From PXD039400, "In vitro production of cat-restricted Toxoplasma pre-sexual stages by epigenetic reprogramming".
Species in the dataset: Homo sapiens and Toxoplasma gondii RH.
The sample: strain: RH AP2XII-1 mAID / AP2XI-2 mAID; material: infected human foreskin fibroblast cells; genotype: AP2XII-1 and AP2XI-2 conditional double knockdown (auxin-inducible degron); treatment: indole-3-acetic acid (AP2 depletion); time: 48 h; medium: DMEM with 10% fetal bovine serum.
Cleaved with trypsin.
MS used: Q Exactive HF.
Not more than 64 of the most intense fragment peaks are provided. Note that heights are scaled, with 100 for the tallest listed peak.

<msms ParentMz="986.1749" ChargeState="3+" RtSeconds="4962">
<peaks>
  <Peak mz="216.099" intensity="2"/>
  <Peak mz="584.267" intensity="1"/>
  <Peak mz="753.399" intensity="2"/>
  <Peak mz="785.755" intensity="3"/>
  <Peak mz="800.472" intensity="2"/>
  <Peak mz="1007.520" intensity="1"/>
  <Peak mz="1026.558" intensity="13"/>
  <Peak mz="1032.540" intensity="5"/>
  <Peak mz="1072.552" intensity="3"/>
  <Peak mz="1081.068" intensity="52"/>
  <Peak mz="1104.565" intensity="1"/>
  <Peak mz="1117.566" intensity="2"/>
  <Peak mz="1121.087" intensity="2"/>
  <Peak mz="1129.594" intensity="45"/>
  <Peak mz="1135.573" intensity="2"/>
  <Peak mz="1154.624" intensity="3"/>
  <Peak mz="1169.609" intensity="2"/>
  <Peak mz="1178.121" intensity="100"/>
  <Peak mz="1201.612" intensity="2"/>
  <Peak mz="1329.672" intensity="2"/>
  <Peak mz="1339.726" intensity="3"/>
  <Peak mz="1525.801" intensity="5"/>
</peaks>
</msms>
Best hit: SQVEGTPPPPALQEGEGKQPEASLVGPTR
Posterior probability: 0.90
Modified residues: none
Elemental formula: C127H206N36O45
Calculated monoisotopic mass: 2955.4938 Da
Precursor error: +3.1 ppm
Explained intensity: 94%
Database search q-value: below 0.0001
Protein: ARF1-directed GTPase-activating protein,putative (BN1205_066390, B9PME2)
Protein positions: 128-156
Taxon: Toxoplasma gondii
Neutral mass: 2955.503 Da
Residues the ladder does not order: S1-Q2, V3-T6, P10-E14, G15-E16, G17-K18, P20-E21, A22-R29
Peak identities: {"y8": 800.472, "y10": 1026.558, "y11": 1154.624, "y13": 1339.726, "y15": 1525.801, "y20++": 1032.540, "y21++": 1081.068, "y22++": 1129.594, "y23++": 1178.121, "b2": 216.099, "y21-NH3++": 1072.552, "y22-NH3++": 1121.087, "y23-NH3++": 1169.609, "b6-H2O": 584.267}